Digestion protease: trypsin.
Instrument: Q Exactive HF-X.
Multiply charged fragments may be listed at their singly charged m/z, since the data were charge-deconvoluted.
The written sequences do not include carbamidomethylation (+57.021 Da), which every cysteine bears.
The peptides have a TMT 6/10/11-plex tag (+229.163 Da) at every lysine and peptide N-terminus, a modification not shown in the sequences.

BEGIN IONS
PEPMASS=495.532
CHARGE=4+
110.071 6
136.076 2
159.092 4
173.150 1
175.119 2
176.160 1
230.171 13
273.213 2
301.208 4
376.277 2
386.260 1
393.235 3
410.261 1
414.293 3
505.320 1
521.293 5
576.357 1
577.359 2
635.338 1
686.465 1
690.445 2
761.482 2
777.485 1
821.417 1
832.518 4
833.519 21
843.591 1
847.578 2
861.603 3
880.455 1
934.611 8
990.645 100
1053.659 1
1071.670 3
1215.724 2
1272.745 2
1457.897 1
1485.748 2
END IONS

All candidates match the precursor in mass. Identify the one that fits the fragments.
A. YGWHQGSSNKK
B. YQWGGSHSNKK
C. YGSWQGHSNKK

Answer: B, YQWGGSHSNKK. In terms of matched b and y ions, the counts are 4 for A, 9 for B and 5 for C.

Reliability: 0.99
Explained peaks: 110.071 (H immonium) | 136.076 (Y immonium) | 159.092 (W immonium) | 230.171 (tag ion) | 376.277 (y1) | 393.235 (b1) | 521.293 (b2) | 821.417 (b5) | 847.578 (y3) | 934.611 (y4) | 1053.659 (y5-H2O) | 1071.670 (y5) | 1215.724 (y7) | 1272.745 (y8)